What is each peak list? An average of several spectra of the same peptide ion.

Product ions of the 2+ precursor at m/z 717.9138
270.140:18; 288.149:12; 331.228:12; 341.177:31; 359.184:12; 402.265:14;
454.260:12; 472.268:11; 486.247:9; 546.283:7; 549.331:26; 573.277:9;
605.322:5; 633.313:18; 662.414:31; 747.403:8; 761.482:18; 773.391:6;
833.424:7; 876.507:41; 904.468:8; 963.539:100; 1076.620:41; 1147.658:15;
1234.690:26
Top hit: SLSALSDVIFAIAK
Match probability: 99%
Chemical formula: C66H111N15O20
Matched intensity: 86%
Fragment ions: b3-H2O = 270.140; b3 = 288.149; y3 = 331.228; b4-H2O = 341.177; b4 = 359.184; y4 = 402.265; b5-H2O = 454.260; b5 = 472.268; y5 = 549.331; y6 = 662.414; y7 = 761.482; b8 = 773.391; y8 = 876.507; y9 = 963.539; y10 = 1076.620; y11 = 1147.658; y12 = 1234.690

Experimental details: Organism of origin: Zea mays. The fragmentation method was CID.